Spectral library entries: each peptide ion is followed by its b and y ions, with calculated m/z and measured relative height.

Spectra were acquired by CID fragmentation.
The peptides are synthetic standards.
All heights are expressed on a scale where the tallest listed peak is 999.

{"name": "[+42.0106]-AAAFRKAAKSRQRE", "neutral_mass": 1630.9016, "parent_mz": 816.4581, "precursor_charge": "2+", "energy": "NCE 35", "masses": [559.299,600.852,664.881,742.931,1200.696], "heights": [10,10,30,999,10], "label": ["b5+","b11++","b12++","b13++","b11+"]}

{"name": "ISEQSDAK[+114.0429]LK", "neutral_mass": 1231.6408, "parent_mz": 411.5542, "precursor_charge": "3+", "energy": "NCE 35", "masses": [147.113,201.123,251.671,260.197,287.190,330.166,344.703,388.219,452.248,458.225,487.233,502.335,516.770,543.775,545.257,560.286,573.372,660.284,688.399,775.431,973.458], "heights": [80,150,50,230,110,30,140,180,60,170,70,380,210,90,50,999,230,110,60,60,10], "label": ["y1+","b2+","y3++","y2+","y4++","b3+","y5++","y6++","y7++","b4+","b8++","y3+","y8++","b9++","b5+","y9++","y4+","b6+","y5+","y6+","b8+"]}

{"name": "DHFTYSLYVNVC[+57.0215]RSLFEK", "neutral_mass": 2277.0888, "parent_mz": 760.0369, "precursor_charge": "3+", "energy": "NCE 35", "masses": [253.093,400.162,423.224,501.209,576.795,620.785,623.340,707.861,750.335,751.305,807.919,828.385,864.389,889.451,928.443,939.975,1001.978,1013.509,1027.452,1066.499,1152.583], "heights": [120,80,20,20,10,20,10,40,10,80,130,20,20,230,10,659,20,999,20,60,20], "label": ["b2+","b3+","y3+","b4+","y9++","b10++","y5+","y11++","b12++","b6+","y13++","b13++","b7+","y14++","b15++","y15++","b16++","y16++","b8+","b17++","y9+"]}

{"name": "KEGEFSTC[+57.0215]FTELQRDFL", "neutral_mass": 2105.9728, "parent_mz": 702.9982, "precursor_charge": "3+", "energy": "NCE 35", "masses": [279.170,394.197,396.224,444.209,511.269,543.732,550.298,584.803,591.277,594.255,658.777,664.819,678.309,715.319,779.357,791.441,857.399,896.914,914.912,920.484,925.425,939.388,988.446,989.946,1021.531,1086.456], "heights": [40,10,20,20,20,30,120,10,20,50,220,10,140,50,160,80,170,10,709,30,20,50,999,430,20,20], "label": ["y2+","y3+","y6++","b4+","y8++","b9++","y4+","y9++","b5+","b10++","b11++","y10++","b6+","b12++","b7+","y6+","b14++","y14++","b15++","y7+","y15++","b8+","b16++","y16++","y8+","b9+"]}

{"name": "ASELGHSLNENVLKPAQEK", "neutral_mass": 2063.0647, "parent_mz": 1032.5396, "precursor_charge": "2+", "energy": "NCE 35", "masses": [404.214,455.225,475.251,572.304,576.768,595.283,682.315,700.399,735.402,795.400,803.931,813.483,830.936,832.442,888.984,894.966,909.442,912.551,953.505,959.487,997.021,1038.485,1152.528,1155.637,1251.596,1269.680,1364.680,1382.764,1469.796,1492.775,1589.828,1606.855,1660.865,1663.876], "heights": [30,10,40,999,10,130,160,270,20,190,140,160,20,160,250,30,70,80,50,180,50,60,120,70,350,220,589,150,260,919,20,40,40,40], "label": ["y3+","b9++","y4+","y5+","b11++","b6+","b7+","y6+","y13++","b8+","y14++","y7+","b16++","y15++","y16++","b17++","b9+","y8+","y17++","b18++","y18++","b10+","b11+","y10+","b12+","y11+","b13+","y12+","y13+","b14+","b15+","y14+","b16+","y15+"]}

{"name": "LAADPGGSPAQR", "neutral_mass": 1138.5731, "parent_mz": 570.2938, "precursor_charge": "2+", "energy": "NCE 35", "masses": [185.128,256.166,371.193,385.201,442.715,468.245,471.267,478.233,513.752,525.267,558.299,582.288,615.321,669.320,672.342,769.395,884.422,955.459,965.469], "heights": [110,50,460,460,90,20,120,60,30,30,40,20,50,70,70,999,80,80,10], "label": ["b2+","b3+","b4+","y8++","y9++","b5+","y4+","y10++","y11++","b6+","y5+","b7+","y6+","b8+","y7+","y8+","y9+","y10+","b11+"]}

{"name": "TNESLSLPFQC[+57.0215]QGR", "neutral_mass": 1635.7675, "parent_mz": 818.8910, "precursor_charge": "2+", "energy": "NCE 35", "masses": [345.140,360.199,432.173,446.708,520.230,545.257,632.289,648.288,711.346,745.373,795.357,842.425,892.409,1005.493,1092.526,1117.552,1205.609,1277.583,1292.642,1462.663], "heights": [30,20,40,10,170,40,100,40,50,170,30,20,999,140,220,70,40,20,40,10], "label": ["b3+","y3+","b4+","y7++","y4+","b5+","b6+","y5+","y12++","b7+","y6+","b8+","y7+","y8+","y9+","b10+","y10+","b11+","y11+","b13+"]}

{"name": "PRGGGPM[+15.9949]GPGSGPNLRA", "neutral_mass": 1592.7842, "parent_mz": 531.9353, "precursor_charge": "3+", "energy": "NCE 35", "masses": [184.606,213.116,246.156,254.161,261.643,285.672,311.183,314.182,335.160,357.698,359.240,363.671,368.204,386.209,412.198,425.226,434.735,440.708,463.246,473.283,484.224,512.735,522.278,536.764,561.261,570.336,585.290,613.801,618.283,627.357,642.312,669.314,670.822,674.825,714.389,726.335,748.873,752.875,771.411,823.388,868.464,880.409,925.485,967.441,1024.463], "heights": [30,20,60,60,160,110,30,70,320,50,70,240,50,50,150,160,999,300,579,110,639,569,320,10,40,490,60,50,120,669,60,509,200,170,310,509,100,20,190,10,200,40,230,30,30], "label": ["b4++","b5++","y2+","b2+","b6++","y5++","b3+","y6++","b7++","y7++","y3+","b8++","b4+","y8++","b9++","b5+","y9++","b10++","y10++","y4+","b11++","b12++","b6+","y11++","b13++","y5+","y12++","y13++","b14++","y6+","y14++","b7+","y15++","b15++","y7+","b8+","y16++","b16++","y8+","b9+","y9+","b10+","y10+","b11+","b12+"]}

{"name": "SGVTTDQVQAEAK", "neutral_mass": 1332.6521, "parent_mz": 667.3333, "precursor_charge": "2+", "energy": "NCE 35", "masses": [218.150,244.129,345.177,347.193,418.230,444.725,446.225,495.249,546.288,561.251,595.307,623.817,645.357,689.310,773.415,788.378,888.442,916.437,987.474,989.490,1090.537,1116.517,1187.554,1189.606], "heights": [130,90,130,110,360,10,80,20,999,110,130,30,300,70,270,230,719,210,130,619,629,230,110,10], "label": ["y2+","b3+","b4+","y3+","y4+","y8++","b5+","y9++","y5+","b6+","y11++","y12++","y6+","b7+","y7+","b8+","y8+","b9+","b10+","y9+","y10+","b11+","b12+","y11+"]}

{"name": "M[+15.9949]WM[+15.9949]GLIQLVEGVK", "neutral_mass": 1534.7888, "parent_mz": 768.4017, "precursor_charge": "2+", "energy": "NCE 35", "masses": [246.181,303.203,322.703,334.122,432.245,443.274,481.157,528.327,531.314,538.179,601.844,644.398,651.263,694.884,772.456,885.540,892.406,998.624,1005.490,1055.646,1104.558,1202.681,1233.601,1290.622,1388.761,1389.691], "heights": [42,208,21,270,437,42,395,42,354,125,62,500,624,250,62,958,187,125,187,999,312,541,208,62,42,395], "label": ["y2+","y3+","y6++","b2+","y4+","y8++","b3+","y10++","y5+","b4+","y11++","y6+","b5+","y12++","y7+","y8+","b7+","y9+","b8+","y10+","b9+","y11+","b10+","b11+","y12+","b12+"]}

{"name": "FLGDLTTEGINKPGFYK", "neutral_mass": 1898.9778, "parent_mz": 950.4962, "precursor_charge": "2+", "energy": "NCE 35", "masses": [310.176,318.181,433.208,457.245,512.285,514.266,546.292,576.806,611.319,627.330,645.340,647.340,677.854,693.867,722.378,734.396,739.414,748.388,791.909,795.912,820.420,853.457,876.962,877.430,934.452,966.541,1023.562,1047.536,1152.605,1161.579,1253.652,1289.674,1354.700,1386.726,1443.748,1467.784,1582.811,1590.816,1639.833,1752.917,1753.880], "heights": [63,21,189,74,63,32,200,53,999,95,95,105,42,137,158,715,379,105,200,63,725,694,53,442,105,210,925,242,568,126,568,263,641,53,21,63,32,42,147,42,63], "label": ["y2+","b3+","b4+","y3+","y9++","y4+","b5+","y10++","y5+","y11++","b12++","b6+","y12++","b13++","b14++","y13++","y6+","b7+","y14++","b15++","y15++","y7+","y16++","b8+","b9+","y8+","y9+","b10+","y10+","b11+","y11+","b12+","y12+","b13+","b14+","y13+","y14+","b15+","y15+","y16+","b16+"]}

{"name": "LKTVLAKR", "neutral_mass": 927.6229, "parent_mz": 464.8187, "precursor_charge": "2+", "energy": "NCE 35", "masses": [175.119,242.186,303.214,343.234,344.229,374.251,377.763,408.277,442.302,487.335,555.386,586.404,626.424,687.451,754.519,815.546], "heights": [180,253,48,72,72,409,24,277,349,205,96,265,24,999,96,24], "label": ["y1+","b2+","y2+","b3+","y6++","y3+","b7++","y7++","b4+","y4+","b5+","y5+","b6+","y6+","b7+","y7+"]}

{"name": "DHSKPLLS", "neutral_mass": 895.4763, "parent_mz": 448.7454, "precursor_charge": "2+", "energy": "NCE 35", "masses": [219.134,234.614,253.093,340.125,391.232,396.224,429.271,468.220,557.366,644.398,678.357,791.441], "heights": [50,40,430,80,310,999,70,20,70,390,70,50], "label": ["y2+","b4++","b2+","b3+","y7++","b7++","y4+","b4+","y5+","y6+","b6+","b7+"]}

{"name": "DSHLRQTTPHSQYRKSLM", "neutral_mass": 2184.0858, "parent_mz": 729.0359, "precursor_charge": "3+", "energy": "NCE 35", "masses": [340.125,369.188,419.712,453.209,470.236,478.269,506.766,518.762,575.295,587.292,609.310,623.822,630.808,634.370,674.346,694.837,737.369,776.369,788.899,797.434,838.417,854.419,866.949,918.467,923.491,925.492,939.464,961.983,992.021,1012.524,1018.525,1149.583,1173.576,1246.636], "heights": [97,32,64,64,129,64,193,32,193,387,129,773,161,129,322,97,64,97,64,290,97,161,129,193,322,354,516,64,64,999,129,193,97,258], "label": ["b3+","b6++","b7++","b4+","b8++","y4+","y8++","b9++","y9++","b10++","b5+","y10++","b11++","y5+","y11++","b12++","b6+","b13++","y13++","y6+","b7+","b14++","y14++","b15++","y15++","y7+","b8+","b16++","y16++","y8+","b17++","y9+","b10+","y10+"]}